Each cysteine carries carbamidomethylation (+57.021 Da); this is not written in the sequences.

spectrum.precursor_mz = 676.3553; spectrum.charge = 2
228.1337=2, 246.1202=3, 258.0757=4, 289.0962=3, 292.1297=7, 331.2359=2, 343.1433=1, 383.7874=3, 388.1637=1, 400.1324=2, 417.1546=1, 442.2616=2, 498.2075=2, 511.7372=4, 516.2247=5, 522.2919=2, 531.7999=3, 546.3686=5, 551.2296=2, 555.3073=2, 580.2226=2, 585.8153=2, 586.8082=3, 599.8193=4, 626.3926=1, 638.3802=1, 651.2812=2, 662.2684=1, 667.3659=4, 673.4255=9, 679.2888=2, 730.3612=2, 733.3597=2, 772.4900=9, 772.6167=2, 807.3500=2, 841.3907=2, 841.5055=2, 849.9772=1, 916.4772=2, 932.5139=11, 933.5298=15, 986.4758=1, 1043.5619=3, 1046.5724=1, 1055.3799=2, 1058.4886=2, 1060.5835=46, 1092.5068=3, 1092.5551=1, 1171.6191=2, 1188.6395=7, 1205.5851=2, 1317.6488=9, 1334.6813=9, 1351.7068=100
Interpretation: YQQCVQK(hib)AIK [85%]
Mods: hydroxyisobutyrylation on K7; Formula: C59H98N16O18S; Monoisotopic mass: 1350.6966 Da; Backbone bonds with an ion: 9 of 9; Organism: Mus musculus
Peaks accounted for: 292.1297 [b2], 331.2359 [y3], 388.1637 [internal QCV], 417.1546 [internal QQC], 516.2247 [internal QQCV], 580.2226 [b4], 662.2684 [b5-NH3], 673.4255 [y5], 679.2888 [b5], 772.4900 [y6], 807.3500 [b6], 932.5139 [y7], 1043.5619 [y8-NH3], 1060.5835 [y8], 1092.5068 [b8], 1171.6191 [y9-NH3], 1188.6395 [y9], 1205.5851 [b9], 1351.7068 [parent]

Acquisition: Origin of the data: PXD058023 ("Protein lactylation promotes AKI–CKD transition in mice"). Organism: Mus musculus. Sample conditions: material: kidney. Protease: trypsin. Measurements were performed with timsTOF Pro as the instrument. Processing: isotope clusters collapsed and converted to charge 1; other peaks left as measured.